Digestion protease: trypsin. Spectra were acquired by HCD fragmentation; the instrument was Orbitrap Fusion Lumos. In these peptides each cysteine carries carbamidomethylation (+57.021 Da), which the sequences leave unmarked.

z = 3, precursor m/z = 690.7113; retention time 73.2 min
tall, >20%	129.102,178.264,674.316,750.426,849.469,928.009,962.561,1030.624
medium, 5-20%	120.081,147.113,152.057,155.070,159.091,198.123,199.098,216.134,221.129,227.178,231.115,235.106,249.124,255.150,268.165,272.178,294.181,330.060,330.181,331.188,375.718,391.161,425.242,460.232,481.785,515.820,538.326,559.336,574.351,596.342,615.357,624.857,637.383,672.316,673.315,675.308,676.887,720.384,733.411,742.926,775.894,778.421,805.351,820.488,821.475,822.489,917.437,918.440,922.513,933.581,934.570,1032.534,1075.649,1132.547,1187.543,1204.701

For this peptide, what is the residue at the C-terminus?
The residue is lysine (K).

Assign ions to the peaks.
- 147.11: y1 +K
- 294.18: y2 +F
- 820.49: y7
- 933.58: y8 +L
- 1030.62: y9 +P
- 515.82: y9++
- 559.34: y10++ +S
- 1204.70: y11 +S
- 928.01: y16++
- 216.13: b2 +SK
- 775.89: b14++
- 129.10: y1-H2O
- 198.12: b2-H2O
- 120.08: immonium F

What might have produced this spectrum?
1. SKDFQLFSSPLGKDLLFK - 0.99

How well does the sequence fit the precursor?
Expected m/z 690.7139; deviation -3.7 ppm.